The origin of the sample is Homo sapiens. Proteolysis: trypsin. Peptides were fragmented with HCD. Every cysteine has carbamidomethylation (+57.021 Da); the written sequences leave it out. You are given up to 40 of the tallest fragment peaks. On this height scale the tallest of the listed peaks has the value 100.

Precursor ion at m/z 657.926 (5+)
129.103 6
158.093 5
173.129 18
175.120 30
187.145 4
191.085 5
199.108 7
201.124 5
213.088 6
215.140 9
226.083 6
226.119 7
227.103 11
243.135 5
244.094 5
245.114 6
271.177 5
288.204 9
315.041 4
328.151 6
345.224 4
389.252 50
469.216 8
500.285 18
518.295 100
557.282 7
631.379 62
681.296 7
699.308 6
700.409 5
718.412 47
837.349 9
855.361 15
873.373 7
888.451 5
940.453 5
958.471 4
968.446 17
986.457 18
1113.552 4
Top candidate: ENSRPDSSLPETSKKEHISAENMSLETLR (90%)
Calculated mass: 3284.5943 Da
Intensity explained: 87%
Taxon: Homo sapiens
Precursor neutral mass: 3284.594 Da
Identified fragments:
- 158.093: y1-NH3
- 173.129: internal SL-CO
- 175.120: y1
- 187.145: internal TL-CO
- 199.108: internal PE-CO
- 201.124: internal SL
- 213.088: internal PD
- 215.140: internal TL
- 226.083: b2-H2O
- 227.103: internal PE
- 243.135: internal LE
- 244.094: b2
- 271.177: y2-NH3
- 288.204: y2
- 328.151: internal PET
- 389.252: y3
- 469.216: b4-H2O
- 500.285: y4-H2O
- 518.295: y4
- 631.379: y5
- 681.296: b6-H2O
- 699.308: b6
- 718.412: y6
- 855.361: b8-H2O
- 873.373: b8
- 968.446: b9-H2O
- 986.457: b9